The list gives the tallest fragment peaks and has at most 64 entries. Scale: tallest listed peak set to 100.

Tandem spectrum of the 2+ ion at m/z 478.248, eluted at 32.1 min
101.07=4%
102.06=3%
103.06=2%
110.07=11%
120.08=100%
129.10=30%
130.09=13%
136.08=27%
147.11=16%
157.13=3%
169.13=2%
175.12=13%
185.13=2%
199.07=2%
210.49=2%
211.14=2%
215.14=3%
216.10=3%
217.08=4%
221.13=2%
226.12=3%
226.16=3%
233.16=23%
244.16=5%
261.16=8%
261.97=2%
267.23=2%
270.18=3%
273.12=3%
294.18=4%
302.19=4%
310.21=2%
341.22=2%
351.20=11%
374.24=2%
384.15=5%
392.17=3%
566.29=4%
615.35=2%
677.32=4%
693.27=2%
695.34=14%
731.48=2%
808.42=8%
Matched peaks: 147.11: y1 | 294.18: y2 | 351.20: y3 | 566.29: y5 | 695.34: y6 | 808.42: y7 | 261.16: b2 | 129.10: y1-18 | 130.09: y1-17 | 677.32: y6-18 | 233.16: a2 | 199.07: internal ES-18 | 216.10: internal SQ | 217.08: internal ES | 273.12: internal SQG | 101.07: Q immonium | 102.06: E immonium | 120.08: F immonium
Proposed peptide: FLESQGFK (99%)
Modified residues: none
Chemical formula: C45H66N10O13
Calculated mass: 954.4811 Da
Matched intensity: 69%
Backbone bonds with an ion: 6 of 7
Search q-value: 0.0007
Organism: Phaeodactylum tricornutum
Precursor neutral mass: 954.481 Da
Order not fixed by the main ion series: S4-Q5

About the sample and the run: organism=Phaeodactylum tricornutum. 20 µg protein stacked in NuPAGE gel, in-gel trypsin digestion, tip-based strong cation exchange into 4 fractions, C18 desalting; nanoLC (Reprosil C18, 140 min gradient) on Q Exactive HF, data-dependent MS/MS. Conditions of this sample: strain: Pt1 CCMP2561; material: cells; time: 7 days. Digested with trypsin. Recorded with HCD fragmentation (instrument: Q Exactive HF).